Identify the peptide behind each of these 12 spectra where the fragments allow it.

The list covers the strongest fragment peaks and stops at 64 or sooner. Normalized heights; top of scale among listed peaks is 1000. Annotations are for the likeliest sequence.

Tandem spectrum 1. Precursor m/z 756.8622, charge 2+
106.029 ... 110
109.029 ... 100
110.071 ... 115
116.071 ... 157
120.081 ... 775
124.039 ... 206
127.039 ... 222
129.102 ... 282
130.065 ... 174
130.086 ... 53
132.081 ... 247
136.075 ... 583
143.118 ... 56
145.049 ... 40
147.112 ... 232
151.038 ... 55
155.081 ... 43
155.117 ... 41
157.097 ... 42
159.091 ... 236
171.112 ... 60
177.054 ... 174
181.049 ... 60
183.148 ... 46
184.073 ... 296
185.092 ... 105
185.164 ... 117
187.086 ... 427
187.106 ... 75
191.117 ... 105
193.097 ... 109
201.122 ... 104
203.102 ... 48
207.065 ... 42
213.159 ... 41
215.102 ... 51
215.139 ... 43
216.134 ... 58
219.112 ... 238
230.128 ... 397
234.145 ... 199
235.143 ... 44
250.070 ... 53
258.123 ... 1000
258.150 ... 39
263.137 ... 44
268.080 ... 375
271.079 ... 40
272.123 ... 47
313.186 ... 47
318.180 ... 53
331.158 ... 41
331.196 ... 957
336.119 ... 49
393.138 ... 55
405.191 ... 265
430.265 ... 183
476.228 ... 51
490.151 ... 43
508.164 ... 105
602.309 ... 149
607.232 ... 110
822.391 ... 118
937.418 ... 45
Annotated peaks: {"y1 +K": 147.112, "y2 +S": 234.145, "y3 +P": 331.196, "y4 +V": 430.265, "y6 +GD": 602.309, "y8 +GY": 822.391, "y9 +D": 937.418, "b2 +AW": 258.123, "b3 +F": 405.191, "b4 +A": 476.228, "y1-H2O": 129.102, "y1-NH3": 130.086, "y2-H2O": 216.134, "y3-H2O": 313.186, "a2": 230.128, "internal-AV-CO": 143.118, "internal-PS-CO": 157.097, "internal-AV": 171.112, "internal-PS": 185.092, "internal-VD-CO": 187.106, "internal-FA-CO": 191.117, "internal-VD": 215.102, "internal-FA": 219.112, "internal-VDG": 272.123, "internal-FAV": 318.180, "internal-DGY": 336.119, "internal-DGYG": 393.138, "F immonium": 120.081, "Y immonium": 136.075, "W immonium": 159.091}
Plausible peptides:
  AWFAVDGYGDVPSK isolated at M+1	0.99
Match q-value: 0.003
Order taken from the database: A1-W2, G7-Y8, G9-D10

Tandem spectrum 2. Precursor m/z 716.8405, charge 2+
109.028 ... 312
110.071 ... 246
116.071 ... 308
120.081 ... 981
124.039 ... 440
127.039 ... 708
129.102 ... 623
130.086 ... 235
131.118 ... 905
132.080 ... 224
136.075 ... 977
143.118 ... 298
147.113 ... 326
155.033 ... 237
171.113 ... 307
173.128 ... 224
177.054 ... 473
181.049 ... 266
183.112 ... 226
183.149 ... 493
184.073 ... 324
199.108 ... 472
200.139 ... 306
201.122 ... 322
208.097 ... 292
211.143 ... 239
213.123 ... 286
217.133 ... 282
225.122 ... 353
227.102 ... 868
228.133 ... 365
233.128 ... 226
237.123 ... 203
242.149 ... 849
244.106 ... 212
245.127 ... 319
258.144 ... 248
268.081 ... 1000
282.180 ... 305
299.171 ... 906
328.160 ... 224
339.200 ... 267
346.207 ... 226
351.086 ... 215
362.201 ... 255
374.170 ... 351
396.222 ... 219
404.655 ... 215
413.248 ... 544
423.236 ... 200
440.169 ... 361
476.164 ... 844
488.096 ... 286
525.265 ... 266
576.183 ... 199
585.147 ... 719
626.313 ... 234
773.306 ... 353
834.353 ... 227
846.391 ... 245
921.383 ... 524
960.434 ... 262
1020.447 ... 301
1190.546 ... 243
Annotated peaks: {"y1 +K": 147.113, "y4 +GSA": 362.201, "y5 +Y": 525.265, "y6 +T": 626.313, "y8 +GY": 846.391, "y9 +N": 960.434, "b2 +FP": 245.127, "b3 +E": 374.170, "y1-H2O": 129.102, "y1-NH3": 130.086, "y2-H2O": 200.139, "y2-NH3": 201.122, "a2": 217.133, "F immonium": 120.081, "Y immonium": 136.075}
Plausible peptides:
  FPEVNGYTYGSAK	0.98
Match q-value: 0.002
Order taken from the database: F1-P2, G6-Y7, G10-A12

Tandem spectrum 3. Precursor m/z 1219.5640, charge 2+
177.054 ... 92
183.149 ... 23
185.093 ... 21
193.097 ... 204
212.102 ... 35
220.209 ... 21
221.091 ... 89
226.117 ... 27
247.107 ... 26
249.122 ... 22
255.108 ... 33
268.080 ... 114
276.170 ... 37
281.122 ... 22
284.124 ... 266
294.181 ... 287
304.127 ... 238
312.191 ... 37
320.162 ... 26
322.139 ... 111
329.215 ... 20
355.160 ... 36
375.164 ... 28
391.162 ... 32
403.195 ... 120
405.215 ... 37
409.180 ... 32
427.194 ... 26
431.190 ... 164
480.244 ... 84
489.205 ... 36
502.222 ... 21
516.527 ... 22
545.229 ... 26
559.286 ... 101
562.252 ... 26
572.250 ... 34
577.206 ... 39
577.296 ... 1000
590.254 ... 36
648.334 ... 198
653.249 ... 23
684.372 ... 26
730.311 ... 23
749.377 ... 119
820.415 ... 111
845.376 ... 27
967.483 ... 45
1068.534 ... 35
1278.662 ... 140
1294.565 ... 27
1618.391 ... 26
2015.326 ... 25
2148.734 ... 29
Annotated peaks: {"y2 +FK": 294.181, "y4 +GE": 480.244, "y5 +P": 577.296, "y6 +A": 648.334, "y7 +T": 749.377, "y8 +A": 820.415, "y9 +F": 967.483, "y10 +T": 1068.534, "y12 +PL": 1278.662, "b2 +GY": 221.091, "b3 +T": 322.139, "y2-H2O": 276.170, "y3-H2O": 405.215, "y5-H2O": 559.286, "b3-H2O": 304.127, "b4-H2O": 375.164, "b6-H2O": 489.205, "b7-H2O": 590.254, "a2": 193.097, "internal-APG": 226.117, "internal-TF": 249.122, "internal-PGE": 284.124, "internal-PLT": 312.191, "internal-TFA": 320.162, "internal-APGE": 355.160, "internal-PGEF": 431.190}
Plausible peptides:
  GYTAGGTGTYDDPLTFATAPGEFK isolated at M+1	0.90
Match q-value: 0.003
Order taken from the database: G1-Y2, A4-D12, P13-L14, G21-E22, F23-K24

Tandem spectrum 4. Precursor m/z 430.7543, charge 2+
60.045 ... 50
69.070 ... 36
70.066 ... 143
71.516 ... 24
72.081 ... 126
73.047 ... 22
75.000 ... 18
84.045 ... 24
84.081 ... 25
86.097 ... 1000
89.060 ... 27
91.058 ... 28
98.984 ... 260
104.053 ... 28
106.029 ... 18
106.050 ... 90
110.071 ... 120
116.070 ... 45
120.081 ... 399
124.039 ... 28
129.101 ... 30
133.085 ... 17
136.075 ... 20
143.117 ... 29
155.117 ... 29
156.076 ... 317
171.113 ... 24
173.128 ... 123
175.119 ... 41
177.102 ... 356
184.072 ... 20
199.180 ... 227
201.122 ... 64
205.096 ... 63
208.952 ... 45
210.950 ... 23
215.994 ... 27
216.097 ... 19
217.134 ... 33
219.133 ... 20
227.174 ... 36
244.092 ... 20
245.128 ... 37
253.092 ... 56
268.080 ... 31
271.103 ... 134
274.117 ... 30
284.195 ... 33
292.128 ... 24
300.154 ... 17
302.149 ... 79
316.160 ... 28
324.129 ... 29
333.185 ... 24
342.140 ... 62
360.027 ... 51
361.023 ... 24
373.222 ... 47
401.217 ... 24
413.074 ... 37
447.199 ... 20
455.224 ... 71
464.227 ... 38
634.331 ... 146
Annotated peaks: {"y1 +R": 175.119, "y3 +GT": 333.185, "y4 +M": 464.227, "y6 +GL": 634.331, "b2 +LI": 227.174, "b3 +G": 284.195, "y3-NH3": 316.160, "y4-NH3": 447.199, "a2": 199.180, "L/I immonium": 86.097, "M immonium": 104.053}
Plausible peptides:
  LIGLMGTR	0.45

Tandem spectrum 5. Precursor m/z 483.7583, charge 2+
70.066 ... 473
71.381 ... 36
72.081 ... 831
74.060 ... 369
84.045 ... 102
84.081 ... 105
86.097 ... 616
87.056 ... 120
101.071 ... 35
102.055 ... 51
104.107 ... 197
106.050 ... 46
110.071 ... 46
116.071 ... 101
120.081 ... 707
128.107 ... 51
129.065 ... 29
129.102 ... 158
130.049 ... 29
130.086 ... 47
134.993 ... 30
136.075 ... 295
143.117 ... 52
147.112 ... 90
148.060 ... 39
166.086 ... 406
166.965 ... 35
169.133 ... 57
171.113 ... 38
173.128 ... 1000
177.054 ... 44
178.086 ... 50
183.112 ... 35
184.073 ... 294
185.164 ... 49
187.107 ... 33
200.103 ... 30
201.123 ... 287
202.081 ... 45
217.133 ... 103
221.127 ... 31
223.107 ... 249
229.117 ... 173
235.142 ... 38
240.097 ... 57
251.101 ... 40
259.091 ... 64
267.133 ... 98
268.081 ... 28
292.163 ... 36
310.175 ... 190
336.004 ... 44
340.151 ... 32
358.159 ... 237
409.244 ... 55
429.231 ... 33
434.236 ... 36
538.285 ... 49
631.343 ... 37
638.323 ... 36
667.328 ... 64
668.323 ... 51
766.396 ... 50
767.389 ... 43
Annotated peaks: {"y1 +K": 147.112, "y2 +Y": 310.175, "y3 +V": 409.244, "y4 +E": 538.285, "y5 +E": 667.328, "y6 +V": 766.396, "b2 +SL": 201.123, "b4 +VE": 429.231, "y1-H2O": 129.102, "y1-NH3": 130.086, "y2-H2O": 292.163, "b2-H2O": 183.112, "a2": 173.128, "internal-VE": 229.117, "internal-EE": 259.091, "internal-VEE-H2O": 340.151, "internal-VEE": 358.159, "V immonium": 72.081, "E-H2O immonium": 84.045, "K-NH3 immonium": 84.081, "L/I immonium": 86.097, "E immonium": 102.055, "Y immonium": 136.075}
Plausible peptides:
  SLVEEVYK	0.95
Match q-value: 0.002
Order taken from the database: S1-L2

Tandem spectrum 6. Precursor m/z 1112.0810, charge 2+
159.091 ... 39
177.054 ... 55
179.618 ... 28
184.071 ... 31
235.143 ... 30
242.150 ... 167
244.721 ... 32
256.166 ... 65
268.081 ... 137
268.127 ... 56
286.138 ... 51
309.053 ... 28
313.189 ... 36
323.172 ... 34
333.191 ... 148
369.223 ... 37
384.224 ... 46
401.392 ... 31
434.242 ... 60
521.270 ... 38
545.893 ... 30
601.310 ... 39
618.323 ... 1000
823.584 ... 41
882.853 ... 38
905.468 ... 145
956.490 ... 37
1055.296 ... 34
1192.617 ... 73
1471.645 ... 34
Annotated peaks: {"y2 +WK": 333.191, "y3 +T": 434.242, "y4 +S": 521.270, "y5 +P": 618.323, "y8 +SSI": 905.468, "y11 +SSI": 1192.617, "b3 +AAL": 256.166, "b4 +Q": 384.224, "internal-LQ": 242.150, "internal-PST-H2O": 268.127, "internal-PST": 286.138, "W immonium": 159.091}
Plausible peptides:
  AALQFTGTQLSSISSIPSTWK	0.90
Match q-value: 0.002
Order taken from the database: A1-L3, F5-L10, S11-I13, S14-I16, W20-K21

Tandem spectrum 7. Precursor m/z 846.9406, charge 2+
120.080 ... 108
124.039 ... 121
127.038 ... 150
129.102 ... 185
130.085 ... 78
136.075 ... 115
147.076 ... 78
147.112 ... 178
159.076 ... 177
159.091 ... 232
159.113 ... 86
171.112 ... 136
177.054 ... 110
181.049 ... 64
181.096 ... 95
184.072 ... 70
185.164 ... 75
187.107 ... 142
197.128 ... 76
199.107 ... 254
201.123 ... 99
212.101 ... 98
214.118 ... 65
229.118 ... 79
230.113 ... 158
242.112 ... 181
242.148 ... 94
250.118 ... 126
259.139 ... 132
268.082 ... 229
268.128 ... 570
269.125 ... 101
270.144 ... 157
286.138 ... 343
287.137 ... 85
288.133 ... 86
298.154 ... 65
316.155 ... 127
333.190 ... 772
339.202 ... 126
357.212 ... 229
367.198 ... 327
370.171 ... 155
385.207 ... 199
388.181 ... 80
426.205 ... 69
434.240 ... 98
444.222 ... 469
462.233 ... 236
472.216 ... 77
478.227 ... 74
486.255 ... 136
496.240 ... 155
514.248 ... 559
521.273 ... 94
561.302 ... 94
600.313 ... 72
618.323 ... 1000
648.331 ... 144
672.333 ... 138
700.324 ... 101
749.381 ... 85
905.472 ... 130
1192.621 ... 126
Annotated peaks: {"y1 +K": 147.112, "y2 +W": 333.190, "y3 +T": 434.240, "y4 +S": 521.273, "y5 +P": 618.323, "y8 +SSI": 905.472, "y11 +SSI": 1192.621, "b2 +TG": 159.076, "b4 +TQ": 388.181, "y1-H2O": 129.102, "y1-NH3": 130.085, "y5-H2O": 600.313, "b3-H2O": 242.112, "b4-H2O": 370.171, "internal-PST-H2O": 268.128, "internal-PST": 286.138, "internal-SSIP": 385.207, "internal-PSTW": 472.216, "W immonium": 159.091}
Plausible peptides:
  TGTQLSSISSIPSTWK	0.99
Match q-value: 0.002
Order taken from the database: T1-G2, T3-Q4, S6-I8, S9-I11

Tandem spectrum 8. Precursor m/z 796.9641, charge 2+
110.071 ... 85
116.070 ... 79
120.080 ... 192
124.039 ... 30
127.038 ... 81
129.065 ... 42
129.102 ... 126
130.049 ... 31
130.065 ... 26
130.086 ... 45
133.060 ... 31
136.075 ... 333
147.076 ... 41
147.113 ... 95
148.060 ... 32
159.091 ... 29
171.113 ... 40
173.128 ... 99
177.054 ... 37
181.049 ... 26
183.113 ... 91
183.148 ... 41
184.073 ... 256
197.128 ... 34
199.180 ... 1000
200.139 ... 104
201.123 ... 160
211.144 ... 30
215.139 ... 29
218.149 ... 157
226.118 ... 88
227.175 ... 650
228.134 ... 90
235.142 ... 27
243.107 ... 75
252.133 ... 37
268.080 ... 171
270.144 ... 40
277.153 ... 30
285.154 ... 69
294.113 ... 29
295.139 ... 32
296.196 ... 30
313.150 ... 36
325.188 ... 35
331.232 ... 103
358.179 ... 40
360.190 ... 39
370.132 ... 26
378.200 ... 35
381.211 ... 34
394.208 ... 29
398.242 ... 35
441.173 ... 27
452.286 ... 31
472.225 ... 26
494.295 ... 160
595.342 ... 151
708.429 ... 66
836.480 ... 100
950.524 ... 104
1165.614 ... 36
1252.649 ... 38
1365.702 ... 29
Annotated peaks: {"y1 +K": 147.113, "y2 +A": 218.149, "y3 +L": 331.232, "y4 +Y": 494.295, "y5 +T": 595.342, "y6 +L": 708.429, "y8 +GA": 836.480, "y9 +N": 950.524, "y12 +SGA": 1165.614, "y13 +S": 1252.649, "b2 +LI": 227.175, "y1-H2O": 129.102, "y1-NH3": 130.086, "y2-H2O": 200.139, "y2-NH3": 201.123, "a2": 199.180, "internal-GA": 129.065, "internal-LT-H2O": 197.128, "internal-LT": 215.139, "internal-GAN": 243.107, "internal-YL": 277.153, "internal-LTY-H2O": 360.190, "internal-LTY": 378.200, "Y immonium": 136.075}
Plausible peptides:
  LILSSGANGALTYLAK isolated at M+1	0.99
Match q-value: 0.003
Order taken from the database: S5-A7, G9-A10

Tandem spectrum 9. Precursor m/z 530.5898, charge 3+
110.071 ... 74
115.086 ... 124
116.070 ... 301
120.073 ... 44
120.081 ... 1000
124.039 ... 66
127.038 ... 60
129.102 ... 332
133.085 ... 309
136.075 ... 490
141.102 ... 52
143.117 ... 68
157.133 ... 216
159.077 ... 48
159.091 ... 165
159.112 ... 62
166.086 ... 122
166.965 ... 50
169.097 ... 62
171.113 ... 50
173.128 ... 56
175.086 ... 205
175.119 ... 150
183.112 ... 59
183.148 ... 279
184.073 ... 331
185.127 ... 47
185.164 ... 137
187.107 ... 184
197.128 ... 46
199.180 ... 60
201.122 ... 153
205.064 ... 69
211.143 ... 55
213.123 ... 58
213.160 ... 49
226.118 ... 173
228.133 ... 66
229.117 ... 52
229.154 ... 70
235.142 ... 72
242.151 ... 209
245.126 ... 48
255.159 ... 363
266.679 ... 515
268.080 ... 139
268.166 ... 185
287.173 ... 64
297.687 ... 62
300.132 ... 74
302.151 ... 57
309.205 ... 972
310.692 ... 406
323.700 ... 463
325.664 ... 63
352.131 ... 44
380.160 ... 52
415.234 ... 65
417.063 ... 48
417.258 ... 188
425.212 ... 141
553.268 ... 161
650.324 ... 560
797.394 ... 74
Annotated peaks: {"y1 +R": 175.119, "y3 +YS": 425.212, "y4 +Q": 553.268, "y5 +P": 650.324, "y5²⁺": 325.664, "y6 +F": 797.394, "b2 +AL": 185.127, "y2-NH3": 245.126, "a2": 157.133, "internal-GFM(ox)": 352.131, "F immonium": 120.081, "Y immonium": 136.075}
Plausible peptides:
  ALQGFM(ox)GAFPQYSR isolated at M+1	0.80

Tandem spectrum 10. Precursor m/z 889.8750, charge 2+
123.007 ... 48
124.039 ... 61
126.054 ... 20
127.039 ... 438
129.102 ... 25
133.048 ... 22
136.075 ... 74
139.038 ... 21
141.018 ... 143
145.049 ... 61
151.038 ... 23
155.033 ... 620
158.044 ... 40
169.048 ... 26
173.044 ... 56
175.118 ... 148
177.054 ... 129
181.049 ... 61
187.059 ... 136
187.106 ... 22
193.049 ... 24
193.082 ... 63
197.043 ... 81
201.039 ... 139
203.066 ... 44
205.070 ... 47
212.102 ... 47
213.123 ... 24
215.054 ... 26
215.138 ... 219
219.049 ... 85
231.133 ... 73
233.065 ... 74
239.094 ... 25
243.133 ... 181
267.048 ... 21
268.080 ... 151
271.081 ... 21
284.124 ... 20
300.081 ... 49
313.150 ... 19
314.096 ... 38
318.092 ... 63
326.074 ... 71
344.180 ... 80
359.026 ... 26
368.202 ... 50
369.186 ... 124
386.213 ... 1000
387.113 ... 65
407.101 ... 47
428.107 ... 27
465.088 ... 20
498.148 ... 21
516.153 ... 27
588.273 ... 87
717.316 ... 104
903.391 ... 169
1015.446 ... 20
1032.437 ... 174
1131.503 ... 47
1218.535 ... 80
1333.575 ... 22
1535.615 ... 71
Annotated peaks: {"y1 +R": 175.118, "y3 +PN": 386.213, "y5 +SD": 588.273, "y6 +E": 717.316, "y7 +W": 903.391, "y8 +E": 1032.437, "y9 +V": 1131.503, "y10 +S": 1218.535, "y13 +SDD": 1535.615, "b2 +IE": 243.133, "y3-H2O": 368.202, "y3-NH3": 369.186, "a2": 215.138, "internal-SV": 187.106, "internal-SD": 203.066, "internal-PN": 212.102, "internal-SDD-H2O": 300.081, "internal-SDD": 318.092}
Plausible peptides:
  IESDDSVEWESDPNR isolated at M+1	0.99
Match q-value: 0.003
Order taken from the database: I1-E2, S3-D5, S11-D12, P13-N14

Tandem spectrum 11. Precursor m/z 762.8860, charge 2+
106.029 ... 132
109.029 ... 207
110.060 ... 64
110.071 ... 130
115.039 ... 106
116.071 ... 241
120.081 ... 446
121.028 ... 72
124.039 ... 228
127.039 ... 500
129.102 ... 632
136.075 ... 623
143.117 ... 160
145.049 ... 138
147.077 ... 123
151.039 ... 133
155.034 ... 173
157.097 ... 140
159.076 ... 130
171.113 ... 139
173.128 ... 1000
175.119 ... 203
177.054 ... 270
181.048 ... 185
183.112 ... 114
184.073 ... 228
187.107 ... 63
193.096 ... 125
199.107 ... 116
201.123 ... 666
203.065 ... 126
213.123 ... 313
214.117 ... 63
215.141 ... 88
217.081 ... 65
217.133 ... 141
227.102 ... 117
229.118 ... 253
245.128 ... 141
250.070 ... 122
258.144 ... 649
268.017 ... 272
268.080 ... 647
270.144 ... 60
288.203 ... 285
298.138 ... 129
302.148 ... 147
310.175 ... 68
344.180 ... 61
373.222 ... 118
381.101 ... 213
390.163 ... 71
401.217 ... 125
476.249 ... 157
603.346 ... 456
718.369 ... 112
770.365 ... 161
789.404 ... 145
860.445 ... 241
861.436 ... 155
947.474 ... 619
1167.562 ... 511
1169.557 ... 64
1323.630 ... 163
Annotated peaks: {"y1 +R": 175.119, "y2 +I": 288.203, "y5 +VSE": 603.346, "y6 +D": 718.369, "y7 +A": 789.404, "y8 +A": 860.445, "y9 +S": 947.474, "y11 +GY": 1167.562, "y13 +GV": 1323.630, "b2 +SI": 201.123, "b3 +G": 258.144, "b2-H2O": 183.112, "a2": 173.128, "internal-GVG": 214.117, "Y immonium": 136.075}
Plausible peptides:
  SIGVGYSAADVSEIR isolated at M+1	0.99
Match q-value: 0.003
Order taken from the database: S1-I2, G5-Y6, V11-E13

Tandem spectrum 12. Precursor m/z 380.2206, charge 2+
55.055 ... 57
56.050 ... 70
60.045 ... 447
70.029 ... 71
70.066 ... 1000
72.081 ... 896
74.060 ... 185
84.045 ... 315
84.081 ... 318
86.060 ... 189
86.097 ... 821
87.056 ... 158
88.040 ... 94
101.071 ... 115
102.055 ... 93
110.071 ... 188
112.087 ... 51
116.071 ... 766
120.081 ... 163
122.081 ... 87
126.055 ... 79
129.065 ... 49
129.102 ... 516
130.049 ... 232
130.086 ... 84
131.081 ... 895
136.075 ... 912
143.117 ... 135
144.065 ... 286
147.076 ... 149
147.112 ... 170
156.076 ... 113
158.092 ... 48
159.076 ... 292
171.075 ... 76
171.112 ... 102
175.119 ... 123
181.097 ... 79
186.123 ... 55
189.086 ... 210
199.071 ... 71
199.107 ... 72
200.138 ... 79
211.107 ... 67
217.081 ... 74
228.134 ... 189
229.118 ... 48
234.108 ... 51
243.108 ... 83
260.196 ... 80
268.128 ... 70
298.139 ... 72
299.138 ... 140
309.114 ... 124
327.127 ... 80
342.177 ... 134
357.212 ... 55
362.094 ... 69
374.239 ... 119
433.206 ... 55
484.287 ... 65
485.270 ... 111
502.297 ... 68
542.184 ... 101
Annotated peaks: {"y1 +K": 147.112, "y2 +L": 260.196, "y3 +N": 374.239, "y4 +Q": 502.297, "b2 +SA": 159.076, "y1-H2O": 129.102, "y1-NH3": 130.086, "y3-NH3": 357.212, "y4-H2O": 484.287, "y4-NH3": 485.270, "a1": 60.045, "a2": 131.081, "internal-VQN": 342.177, "V immonium": 72.081, "Q-NH3 immonium": 84.045, "K-NH3 immonium": 84.081, "L/I immonium": 86.097, "N immonium": 87.056, "Q immonium": 101.071}
Plausible peptides:
  SAVQNLK	0.80

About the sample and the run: The sample originates from Aspergillus niger. Colony section proteins digested with trypsin; peptides analysed by LC-MS/MS on a Q Exactive. Sample details: extract: tryptic peptides. Digestion of the proteins employed trypsin. Recorded on Q Exactive.